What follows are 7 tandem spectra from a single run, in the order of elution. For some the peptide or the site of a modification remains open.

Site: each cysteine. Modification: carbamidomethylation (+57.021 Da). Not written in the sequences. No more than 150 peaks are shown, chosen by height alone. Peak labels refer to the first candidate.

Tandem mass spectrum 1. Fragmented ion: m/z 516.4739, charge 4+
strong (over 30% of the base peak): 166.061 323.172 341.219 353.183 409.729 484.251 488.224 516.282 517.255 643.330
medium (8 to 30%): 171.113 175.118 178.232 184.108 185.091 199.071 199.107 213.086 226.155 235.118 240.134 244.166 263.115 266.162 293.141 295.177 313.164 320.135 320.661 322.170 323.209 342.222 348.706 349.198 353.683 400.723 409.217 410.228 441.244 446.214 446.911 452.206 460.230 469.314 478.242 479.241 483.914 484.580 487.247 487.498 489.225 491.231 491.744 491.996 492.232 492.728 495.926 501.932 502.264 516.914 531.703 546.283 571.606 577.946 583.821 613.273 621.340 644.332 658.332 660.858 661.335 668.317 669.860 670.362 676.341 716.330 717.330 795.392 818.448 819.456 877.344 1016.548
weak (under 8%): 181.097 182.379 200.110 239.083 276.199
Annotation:
| m/z | ion |
|---|---|
| 175.12 | y1 |
| 313.16 | y5-H2O²⁺ |
| 322.17 | y5²⁺ |
| 409.22 | y3 |
| 492.23 | y8-H2O²⁺ |
| 531.70 | b9²⁺ |
| 546.28 | y4 |
| 643.33 | y5 |
| 644.33 | y5 13C |
Rank 1: IHRDSGDNS(ph)QTEPHSFR
Certainty: 0.45
Lower-ranked matches: IHRDS(ph)GDNSQTEPHSFR (confidence 0.35); IHRDSGDNSQT(ph)EPHSFR (confidence 0.05)
Same sequence; the site is what is uncertain.

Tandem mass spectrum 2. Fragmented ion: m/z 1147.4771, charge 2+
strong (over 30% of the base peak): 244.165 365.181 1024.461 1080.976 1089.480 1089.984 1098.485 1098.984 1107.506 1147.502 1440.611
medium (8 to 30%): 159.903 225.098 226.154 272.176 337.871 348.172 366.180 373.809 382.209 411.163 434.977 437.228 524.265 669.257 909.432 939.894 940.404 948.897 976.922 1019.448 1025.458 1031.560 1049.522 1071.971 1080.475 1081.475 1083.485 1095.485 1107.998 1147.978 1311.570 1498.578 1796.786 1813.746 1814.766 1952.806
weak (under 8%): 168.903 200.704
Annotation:
| m/z | ion |
|---|---|
| 225.10 | int HS |
| 226.15 | y2-H2O |
| 244.17 | y2 |
| 272.18 | a2 |
| 411.16 | y3 |
| 437.23 | b3 |
| 524.27 | b4 |
| 669.26 | y6 |
| 909.43 | b8 |
| 948.90 | y19-H3PO4²⁺ |
| 1024.46 | b9 |
| 1025.46 | b9 13C |
| 1095.49 | b10 |
| 1098.49 | precursor-H3PO4²⁺ |
| 1098.98 | precursor-H3PO4²⁺ 13C |
| 1311.57 | b12 |
| 1440.61 | b13 |
| 1952.81 | b19-H3PO4 |
Rank 1: WLHSGRGDDASEEGQNGSS(ph)PK
Certainty: 0.98

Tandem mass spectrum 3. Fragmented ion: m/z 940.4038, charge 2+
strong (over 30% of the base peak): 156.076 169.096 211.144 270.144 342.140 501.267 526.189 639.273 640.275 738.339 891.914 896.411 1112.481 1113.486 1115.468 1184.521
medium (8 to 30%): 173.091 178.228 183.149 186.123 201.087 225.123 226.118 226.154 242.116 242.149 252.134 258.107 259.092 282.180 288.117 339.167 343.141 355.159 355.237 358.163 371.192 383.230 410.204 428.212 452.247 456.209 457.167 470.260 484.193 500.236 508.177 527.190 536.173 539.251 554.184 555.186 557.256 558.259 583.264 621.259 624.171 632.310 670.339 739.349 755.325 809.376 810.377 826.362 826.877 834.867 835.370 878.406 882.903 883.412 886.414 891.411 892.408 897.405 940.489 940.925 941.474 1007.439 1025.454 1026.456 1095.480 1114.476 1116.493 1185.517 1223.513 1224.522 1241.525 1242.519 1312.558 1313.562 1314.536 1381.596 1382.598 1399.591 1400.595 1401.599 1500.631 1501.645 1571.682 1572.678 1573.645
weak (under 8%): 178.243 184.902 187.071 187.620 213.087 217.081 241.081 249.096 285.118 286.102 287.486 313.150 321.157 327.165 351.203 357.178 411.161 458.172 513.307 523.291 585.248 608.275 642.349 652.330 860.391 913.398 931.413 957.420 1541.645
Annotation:
| m/z | ion |
|---|---|
| 156.08 | y1 |
| 169.10 | int PA |
| 173.09 | int AT |
| 183.15 | a2 |
| 187.07 | int GE |
| 201.09 | int AE |
| 211.14 | b2 |
| 217.08 | int ES |
| 252.13 | int PAT-H2O |
| 270.14 | int PAT |
| 282.18 | b3 |
| 285.12 | y2 |
| 288.12 | int SAE |
| 342.14 | y3 |
| 343.14 | y3 13C |
| 357.18 | int PATS |
| 383.23 | b4 |
| 428.21 | int PATSA |
| 452.25 | b5-H2O |
| 457.17 | y4 |
| 458.17 | y4 13C |
| 470.26 | b5 |
| 523.29 | b6-H2O |
| 526.19 | y5-H3PO4 |
| 527.19 | y5-H3PO4 13C |
| 557.26 | int PATSAE |
| 558.26 | int PATSAE 13C |
| 624.17 | y5 |
| 639.27 | y6-H3PO4 |
| 640.28 | y6-H3PO4 13C |
| 652.33 | b7-H2O |
| 670.34 | b7 |
| 738.34 | y7-H3PO4 |
| 739.35 | y7-H3PO4 13C |
| 809.38 | y8-H3PO4 |
| 810.38 | y8-H3PO4 13C |
| 834.87 | y17-H3PO4²⁺ |
| 886.41 | b9 |
| 891.41 | precursor-H3PO4²⁺ |
| 891.91 | precursor-H3PO4²⁺ 13C |
| 896.41 | y9-H3PO4 |
| 1025.45 | y10-H3PO4 |
| 1112.48 | y11-H3PO4 |
| 1113.49 | y11-H3PO4 13C |
| 1241.53 | y12-H3PO4 |
| 1242.52 | y12-H3PO4 13C |
| 1312.56 | y13-H3PO4 |
| 1313.56 | y13-H3PO4 13C |
| 1399.59 | y14-H3PO4 |
| 1400.60 | y14-H3PO4 13C |
| 1401.60 | y14-H3PO4 13C2 |
| 1500.63 | y15-H3PO4 |
| 1501.65 | y15-H3PO4 13C |
| 1571.68 | y16-H3PO4 |
| 1572.68 | y16-H3PO4 13C |
Rank 1: LPATSAESESAVIS(ph)DGEH
Certainty: 0.99

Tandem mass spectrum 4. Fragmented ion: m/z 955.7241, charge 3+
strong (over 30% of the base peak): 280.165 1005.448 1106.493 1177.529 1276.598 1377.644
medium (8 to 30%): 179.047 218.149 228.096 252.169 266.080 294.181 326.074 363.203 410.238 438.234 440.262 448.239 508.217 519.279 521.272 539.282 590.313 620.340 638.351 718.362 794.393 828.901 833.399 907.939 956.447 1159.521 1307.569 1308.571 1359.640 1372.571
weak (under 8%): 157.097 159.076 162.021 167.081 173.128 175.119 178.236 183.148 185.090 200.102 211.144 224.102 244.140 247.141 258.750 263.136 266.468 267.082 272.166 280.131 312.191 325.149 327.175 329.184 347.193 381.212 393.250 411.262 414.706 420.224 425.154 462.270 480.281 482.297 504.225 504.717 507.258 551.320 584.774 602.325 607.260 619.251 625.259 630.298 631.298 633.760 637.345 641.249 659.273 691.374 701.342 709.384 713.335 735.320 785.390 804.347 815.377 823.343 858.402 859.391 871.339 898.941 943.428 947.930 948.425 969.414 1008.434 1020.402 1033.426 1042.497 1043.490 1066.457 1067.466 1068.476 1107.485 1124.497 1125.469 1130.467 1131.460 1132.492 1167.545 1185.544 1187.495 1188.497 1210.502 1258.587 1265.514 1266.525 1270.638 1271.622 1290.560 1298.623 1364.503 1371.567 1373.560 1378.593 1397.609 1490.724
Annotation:
| m/z | ion |
|---|---|
| 179.05 | y1 |
| 266.08 | y2 |
| 267.08 | y2 13C |
| 327.18 | b3-H3PO4 |
| 425.15 | b3 |
| 440.26 | b4-H3PO4 |
| 607.26 | b5-H3PO4 |
| 735.32 | b6-H3PO4 |
| 969.41 | y9-CH4SO |
| 1033.43 | y9 |
| 1066.46 | y10-CH4SO |
| 1067.47 | y10-CH4SO 13C |
| 1068.48 | y10-CH4SO 13C2 |
| 1125.47 | b10-H3PO4 |
| 1130.47 | y10 |
| 1187.50 | y11 |
| 1188.50 | y11 13C |
| 1307.57 | y13-CH4SO |
| 1308.57 | y13-CH4SO 13C |
| 1364.50 | b12-NH3 |
| 1371.57 | y13 |
| 1372.57 | y13 13C |
Rank 1: S(ph)RTLS(ph)QSSESGTLPSGPPGHTM(ox)EVSC
Certainty: 0.55
Lower-ranked matches: SRT(ph)LS(ph)QSSESGTLPSGPPGHTM(ox)EVSC (confidence 0.15)
Same sequence; the site is what is uncertain.

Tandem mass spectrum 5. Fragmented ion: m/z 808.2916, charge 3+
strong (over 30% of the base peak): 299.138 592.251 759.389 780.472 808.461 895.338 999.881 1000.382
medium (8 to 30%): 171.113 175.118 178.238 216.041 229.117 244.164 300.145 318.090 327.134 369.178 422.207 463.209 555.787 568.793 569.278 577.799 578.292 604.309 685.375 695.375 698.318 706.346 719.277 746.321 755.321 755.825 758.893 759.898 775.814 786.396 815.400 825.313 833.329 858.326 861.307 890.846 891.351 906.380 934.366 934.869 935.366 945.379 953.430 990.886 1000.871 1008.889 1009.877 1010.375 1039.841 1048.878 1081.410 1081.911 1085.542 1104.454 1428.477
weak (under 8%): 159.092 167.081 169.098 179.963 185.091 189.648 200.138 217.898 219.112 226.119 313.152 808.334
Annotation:
| m/z | ion |
|---|---|
| 175.12 | y1 |
| 299.14 | a2 |
| 327.13 | b2 |
| 463.21 | y3 |
| 592.25 | y4 |
| 719.28 | y12-H3PO4²⁺ |
| 775.81 | y13-H3PO4²⁺ |
| 833.33 | y14-H3PO4²⁺ |
| 890.85 | y15-H3PO4²⁺ |
| 891.35 | y15-H3PO4²⁺ 13C |
| 895.34 | y7 |
| 934.37 | y16-H3PO4²⁺ |
| 934.87 | y16-H3PO4²⁺ 13C |
| 935.37 | y16-H3PO4²⁺ 13C2 |
| 999.88 | y17-H3PO4²⁺ |
| 1000.38 | y17-H3PO4²⁺ 13C |
| 1048.88 | y17²⁺ |
| 1081.41 | y18-H3PO4²⁺ |
| 1081.91 | y18-H3PO4²⁺ 13C |
Rank 1: YYMSDDISRDS(ph)DGMDEQCR
Certainty: 0.55
Lower-ranked matches: YYMSDDIS(ph)RDSDGMDEQCR (confidence 0.45)
Same sequence; the site is what is uncertain.

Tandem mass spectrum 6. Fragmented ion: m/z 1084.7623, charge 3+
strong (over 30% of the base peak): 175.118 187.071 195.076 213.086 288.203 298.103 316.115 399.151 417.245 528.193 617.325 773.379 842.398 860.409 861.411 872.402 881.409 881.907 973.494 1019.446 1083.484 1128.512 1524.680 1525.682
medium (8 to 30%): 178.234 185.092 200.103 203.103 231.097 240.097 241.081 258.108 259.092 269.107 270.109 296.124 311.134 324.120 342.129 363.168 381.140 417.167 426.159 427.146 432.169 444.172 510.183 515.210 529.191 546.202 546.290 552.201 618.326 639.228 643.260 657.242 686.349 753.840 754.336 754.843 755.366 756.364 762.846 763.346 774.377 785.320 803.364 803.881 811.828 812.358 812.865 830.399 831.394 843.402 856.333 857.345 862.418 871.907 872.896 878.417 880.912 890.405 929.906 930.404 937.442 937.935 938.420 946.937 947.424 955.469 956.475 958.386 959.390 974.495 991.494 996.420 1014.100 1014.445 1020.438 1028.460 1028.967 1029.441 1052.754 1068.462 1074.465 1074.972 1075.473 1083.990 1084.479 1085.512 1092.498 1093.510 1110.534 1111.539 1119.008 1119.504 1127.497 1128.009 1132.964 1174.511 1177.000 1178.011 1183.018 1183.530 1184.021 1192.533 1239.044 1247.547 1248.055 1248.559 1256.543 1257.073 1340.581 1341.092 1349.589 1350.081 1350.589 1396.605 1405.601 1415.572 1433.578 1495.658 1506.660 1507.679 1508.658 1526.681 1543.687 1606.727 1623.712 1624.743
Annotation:
| m/z | ion |
|---|---|
| 175.12 | y1 |
| 203.10 | a2 |
| 213.09 | b2-H2O |
| 231.10 | b2 |
| 288.20 | y2 |
| 298.10 | int EGE-H2O |
| 316.12 | int EGE |
| 342.13 | b3-H2O |
| 363.17 | int AQY |
| 399.15 | b4-H2O |
| 417.25 | y3 |
| 432.17 | int YMH |
| 444.17 | int GEEQ |
| 528.19 | b5-H2O |
| 546.20 | b5 |
| 546.29 | y4 |
| 617.33 | y5 |
| 618.33 | y5 13C |
| 657.24 | b6-H2O |
| 686.35 | y6-H3PO4 |
| 773.38 | y7-H3PO4 |
| 774.38 | y7-H3PO4 13C |
| 811.83 | y14-H3PO4²⁺ |
| 856.33 | b8-H2O |
| 860.41 | y8-H3PO4 |
| 861.41 | y8-H3PO4 13C |
| 862.42 | y8-H3PO4 13C2 |
| 929.91 | y16-H3PO4²⁺ |
| 930.40 | y16-H3PO4²⁺ 13C |
| 958.39 | y8 |
| 959.39 | y8 13C |
| 973.49 | y9-H3PO4 |
| 974.50 | y9-H3PO4 13C |
Rank 1: ETEGEEQAQYMHVGS(ph)CQHLSSS(ph)AEELR
Certainty: 0.75
Lower-ranked matches: ETEGEEQAQYMHVGS(ph)CQHLSS(ph)SAEELR (confidence 0.05)
Same sequence; the site is what is uncertain.

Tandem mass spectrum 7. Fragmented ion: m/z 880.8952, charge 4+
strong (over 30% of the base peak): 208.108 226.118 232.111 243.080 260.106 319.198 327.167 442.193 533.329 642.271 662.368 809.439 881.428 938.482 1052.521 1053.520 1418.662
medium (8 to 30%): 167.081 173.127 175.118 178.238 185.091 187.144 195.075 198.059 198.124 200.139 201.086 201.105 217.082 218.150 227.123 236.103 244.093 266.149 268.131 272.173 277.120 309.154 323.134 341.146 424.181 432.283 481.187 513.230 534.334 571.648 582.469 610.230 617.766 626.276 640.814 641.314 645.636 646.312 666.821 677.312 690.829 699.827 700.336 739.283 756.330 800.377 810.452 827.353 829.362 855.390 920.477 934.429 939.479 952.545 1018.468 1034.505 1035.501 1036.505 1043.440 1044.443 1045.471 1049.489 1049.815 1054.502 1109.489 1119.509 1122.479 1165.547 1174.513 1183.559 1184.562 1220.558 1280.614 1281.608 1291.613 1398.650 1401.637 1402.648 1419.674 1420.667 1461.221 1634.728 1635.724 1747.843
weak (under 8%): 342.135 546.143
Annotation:
| m/z | ion |
|---|---|
| 200.14 | y2-H2O |
| 218.15 | y2 |
| 232.11 | a2 |
| 260.11 | b2 |
| 309.15 | int PQT-H2O |
| 319.20 | y3 |
| 327.17 | int PQT |
| 432.28 | y4 |
| 442.19 | int PQTD |
| 513.23 | int PQTDA |
| 533.33 | y5 |
| 534.33 | y5 13C |
| 640.81 | y11²⁺ |
| 641.31 | y11²⁺ 13C |
| 642.27 | int PQTDAE |
| 662.37 | y6 |
| 809.44 | y7 |
| 920.48 | y8-H2O |
| 938.48 | y8 |
| 939.48 | y8 13C |
| 1034.51 | y9-H2O |
| 1035.50 | y9-NH3 |
| 1036.51 | y9-NH3 13C |
| 1052.52 | y9 |
| 1053.52 | y9 13C |
| 1165.55 | y10-H2O |
| 1183.56 | y10 |
| 1184.56 | y10 13C |
| 1280.61 | y11 |
| 1281.61 | y11 13C |
| 1401.64 | y25-H2O²⁺ |
Rank 1: VCPQTDAENATDNKLISESS(ph)PMNEFETLTAK
Certainty: 0.30
Lower-ranked matches: VCPQT(ph)DAENATDNKLISESSPMNEFETLTAK (confidence 0.15); VCPQTDAENATDNKLIS(ph)ESSPMNEFETLTAK (confidence 0.15); VCPQTDAENAT(ph)DNKLISESSPMNEFETLTAK (confidence 0.15)
Same sequence; the site is what is uncertain.

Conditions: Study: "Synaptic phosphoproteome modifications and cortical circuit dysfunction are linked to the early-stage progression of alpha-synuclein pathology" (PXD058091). Organism of origin: Mus musculus. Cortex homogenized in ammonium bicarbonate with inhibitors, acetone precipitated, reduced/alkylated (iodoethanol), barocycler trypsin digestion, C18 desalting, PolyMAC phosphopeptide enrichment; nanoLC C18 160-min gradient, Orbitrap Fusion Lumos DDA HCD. The proteins underwent trypsin digestion. Instrument: Orbitrap Fusion Lumos; fragmentation: HCD.